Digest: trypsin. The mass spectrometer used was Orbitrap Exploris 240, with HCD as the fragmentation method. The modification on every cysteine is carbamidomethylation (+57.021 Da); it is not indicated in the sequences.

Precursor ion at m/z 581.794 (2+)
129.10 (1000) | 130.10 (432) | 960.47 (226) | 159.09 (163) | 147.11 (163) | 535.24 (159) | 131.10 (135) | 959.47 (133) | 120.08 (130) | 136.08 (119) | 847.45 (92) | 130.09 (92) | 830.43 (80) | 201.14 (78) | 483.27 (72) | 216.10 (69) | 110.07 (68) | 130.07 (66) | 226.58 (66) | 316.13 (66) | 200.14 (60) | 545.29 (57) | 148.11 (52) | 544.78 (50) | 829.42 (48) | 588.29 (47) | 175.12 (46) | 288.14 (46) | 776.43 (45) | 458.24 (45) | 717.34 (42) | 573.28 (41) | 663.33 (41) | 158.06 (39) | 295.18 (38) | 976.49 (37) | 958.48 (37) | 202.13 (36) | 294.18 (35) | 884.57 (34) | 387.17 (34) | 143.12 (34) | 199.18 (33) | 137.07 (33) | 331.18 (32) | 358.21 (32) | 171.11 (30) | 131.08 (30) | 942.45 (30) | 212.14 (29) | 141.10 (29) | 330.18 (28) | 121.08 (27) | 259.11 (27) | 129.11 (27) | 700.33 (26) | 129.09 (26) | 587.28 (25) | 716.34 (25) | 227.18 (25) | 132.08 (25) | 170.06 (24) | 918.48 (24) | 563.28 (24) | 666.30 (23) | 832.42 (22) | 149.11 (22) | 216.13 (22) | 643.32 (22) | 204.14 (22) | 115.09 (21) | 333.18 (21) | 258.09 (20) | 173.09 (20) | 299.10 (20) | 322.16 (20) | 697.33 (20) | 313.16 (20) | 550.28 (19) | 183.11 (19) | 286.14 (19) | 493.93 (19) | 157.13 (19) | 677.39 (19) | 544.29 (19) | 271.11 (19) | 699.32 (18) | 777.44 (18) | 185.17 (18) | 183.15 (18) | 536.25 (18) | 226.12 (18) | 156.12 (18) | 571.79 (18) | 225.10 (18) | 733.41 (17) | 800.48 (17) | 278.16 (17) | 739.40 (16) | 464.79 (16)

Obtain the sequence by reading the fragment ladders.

The 2+ precursor ion, m/z 581.794, has neutral mass 1161.573 Da.

y series, reading in from the C-terminus, initial value water plus a proton (19.018):
y1 147.11: +128.09 = K
y2 278.16: +131.05 = M
y4 535.24: +257.08 = perhaps C(+57.02) + P (order unknown)
y5 663.33: +128.09 = K
y6 776.43: +113.10 = L/I
y7 847.45: +71.02 = A
y8 976.49: +129.04 = E
Between the last y ion and the whole peptide (MH+): 186.09 = W

b ladder as read from the N-terminus, with a proton (1.007) as the base:
b2 316.13: +315.12 = perhaps E + W (order unknown)
b3 387.17: +71.04 = A

From these steps alone: WEALK[257.08]MK. I and L are not distinguished.

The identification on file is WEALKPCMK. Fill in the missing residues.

PC[Carbamidomethyl] weighs 257.083, for the gap of 257.08.
Calculated mass 1161.567 Da; observed 1161.573 Da.

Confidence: 0.99
What each peak is: 147.11 y1 | 278.16 y2 | 535.24 y4 | 663.33 y5 | 776.43 y6 | 847.45 y7 | 976.49 y8 | 316.13 b2 | 387.17 b3 | 129.10 y1-H2O | 130.09 y1-NH3 | 830.43 y7-NH3 | 958.48 y8-H2O | 959.47 y8-NH3 | 288.14 a2 | 573.28 precursor-NH3++ | 159.09 immonium W